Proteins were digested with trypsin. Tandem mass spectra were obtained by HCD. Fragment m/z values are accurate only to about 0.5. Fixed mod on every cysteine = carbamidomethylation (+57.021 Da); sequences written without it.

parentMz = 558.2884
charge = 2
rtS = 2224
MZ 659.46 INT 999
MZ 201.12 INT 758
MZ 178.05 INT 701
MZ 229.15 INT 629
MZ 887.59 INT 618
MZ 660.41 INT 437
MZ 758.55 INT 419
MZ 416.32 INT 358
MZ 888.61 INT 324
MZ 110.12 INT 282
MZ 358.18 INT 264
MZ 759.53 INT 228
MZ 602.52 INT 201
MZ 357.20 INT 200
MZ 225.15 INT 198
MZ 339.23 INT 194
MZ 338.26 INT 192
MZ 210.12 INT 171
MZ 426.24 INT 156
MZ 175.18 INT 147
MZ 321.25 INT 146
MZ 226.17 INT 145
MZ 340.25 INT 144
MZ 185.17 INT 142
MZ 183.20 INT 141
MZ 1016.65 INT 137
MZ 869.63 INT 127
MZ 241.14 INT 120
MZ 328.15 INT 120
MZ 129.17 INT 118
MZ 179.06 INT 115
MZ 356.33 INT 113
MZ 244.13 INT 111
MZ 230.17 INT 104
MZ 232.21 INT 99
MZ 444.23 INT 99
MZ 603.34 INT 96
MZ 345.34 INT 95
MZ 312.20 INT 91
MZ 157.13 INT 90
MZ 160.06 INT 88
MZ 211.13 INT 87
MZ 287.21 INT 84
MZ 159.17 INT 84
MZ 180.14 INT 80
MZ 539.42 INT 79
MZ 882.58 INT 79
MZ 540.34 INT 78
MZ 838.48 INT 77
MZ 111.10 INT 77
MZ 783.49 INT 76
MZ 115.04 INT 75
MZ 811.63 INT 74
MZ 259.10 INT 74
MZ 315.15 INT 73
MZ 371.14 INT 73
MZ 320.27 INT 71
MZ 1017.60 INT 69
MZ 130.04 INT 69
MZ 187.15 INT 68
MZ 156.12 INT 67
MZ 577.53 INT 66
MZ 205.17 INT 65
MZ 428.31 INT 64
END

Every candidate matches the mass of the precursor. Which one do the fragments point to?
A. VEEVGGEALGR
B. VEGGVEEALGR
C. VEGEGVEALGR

Answer: A
b and y ions matched to peaks: 12 for A, 8 for B and 8 for C.

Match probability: 0.99
Explained peaks:
* 175.18 = y1
* 232.21 = y2
* 345.34 = y3
* 416.32 = y4
* 602.52 = y6
* 659.46 = y7
* 758.55 = y8
* 887.59 = y9
* 444.23 = y9++
* 1016.65 = y10
* 229.15 = b2
* 358.18 = b3
* 157.13 = y1-H2O
* 201.12 = a2
* 603.34 = y6 13C
* 660.41 = y7 13C
* 759.53 = y8 13C
* 888.61 = y9 13C
* 1017.60 = y10 13C